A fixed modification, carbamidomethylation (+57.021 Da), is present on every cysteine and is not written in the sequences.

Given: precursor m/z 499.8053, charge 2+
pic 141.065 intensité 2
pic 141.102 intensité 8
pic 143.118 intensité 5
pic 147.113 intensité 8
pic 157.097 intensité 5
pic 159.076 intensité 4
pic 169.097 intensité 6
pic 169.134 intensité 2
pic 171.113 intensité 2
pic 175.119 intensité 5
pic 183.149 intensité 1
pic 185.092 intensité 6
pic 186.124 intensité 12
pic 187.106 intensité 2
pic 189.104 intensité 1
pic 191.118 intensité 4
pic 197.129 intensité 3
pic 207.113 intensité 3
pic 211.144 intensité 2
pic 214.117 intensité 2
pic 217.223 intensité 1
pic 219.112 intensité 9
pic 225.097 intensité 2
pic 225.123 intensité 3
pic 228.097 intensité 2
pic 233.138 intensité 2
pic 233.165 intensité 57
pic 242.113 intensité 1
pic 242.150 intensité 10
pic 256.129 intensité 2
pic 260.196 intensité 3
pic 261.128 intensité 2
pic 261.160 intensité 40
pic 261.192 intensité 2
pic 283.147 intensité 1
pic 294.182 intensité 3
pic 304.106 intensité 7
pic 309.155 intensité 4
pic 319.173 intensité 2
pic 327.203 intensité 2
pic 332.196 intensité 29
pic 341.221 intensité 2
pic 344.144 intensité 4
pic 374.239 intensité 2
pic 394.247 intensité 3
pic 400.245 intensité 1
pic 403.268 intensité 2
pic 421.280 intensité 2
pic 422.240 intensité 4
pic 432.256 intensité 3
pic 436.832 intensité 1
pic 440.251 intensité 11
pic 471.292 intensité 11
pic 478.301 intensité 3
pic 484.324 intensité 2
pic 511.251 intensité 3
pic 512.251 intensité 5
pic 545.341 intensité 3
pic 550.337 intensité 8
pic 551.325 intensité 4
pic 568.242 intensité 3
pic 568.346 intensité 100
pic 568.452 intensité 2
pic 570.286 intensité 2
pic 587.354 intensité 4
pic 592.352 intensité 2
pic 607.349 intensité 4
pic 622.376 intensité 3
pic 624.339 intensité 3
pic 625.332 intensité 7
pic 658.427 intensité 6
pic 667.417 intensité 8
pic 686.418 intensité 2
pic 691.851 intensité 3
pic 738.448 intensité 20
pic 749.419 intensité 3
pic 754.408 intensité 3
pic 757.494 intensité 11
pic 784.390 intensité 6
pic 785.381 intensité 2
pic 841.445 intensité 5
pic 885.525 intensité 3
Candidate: LFAVPPNLK
Match probability: 0.99
Other contenders: none in contention
Modifications: none
Molecular formula: C49H79N11O11
Calculated monoisotopic mass: 997.5961 Da
Precursor mass error: -0.0 ppm
Intensity explained: 59%
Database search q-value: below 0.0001
Measured neutral mass: 997.596 Da
Stretches of unproven order: none
Assigned peaks: 147.113 [y_1], 260.196 [y_2], 374.239 [y_3], 471.292 [y_4], 568.346 [y_5], 667.417 [y_6], 738.448 [y_7], 885.525 [y_8], 261.160 [b_2], 332.196 [b_3], 551.325 [y_5-NH3], 233.165 [a_2], 143.118 [internal AV-CO], 169.134 [internal VP-CO], 171.113 [internal AV], 191.118 [internal FA-CO], 197.129 [internal VP], 219.112 [internal FA], 294.182 [internal VPP], 309.155 [internal PPN], 422.240 [internal PPNL]

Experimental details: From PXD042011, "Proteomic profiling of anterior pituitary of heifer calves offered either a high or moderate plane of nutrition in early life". The sample was sourced from Bos taurus. The study asks how an enhanced plane of nutrition in early life affects the anterior pituitary proteome of heifer calves. Calves were fed a high or moderate plane of nutrition from 3 to 21 weeks of age. Anterior pituitary tissue was then harvested for label-free proteomics. Recorded for this sample: material: anterior pituitary; time: 21 weeks of age. The enzyme used for digestion was trypsin. Spectra were acquired by HCD fragmentation; the instrument was Q Exactive HF.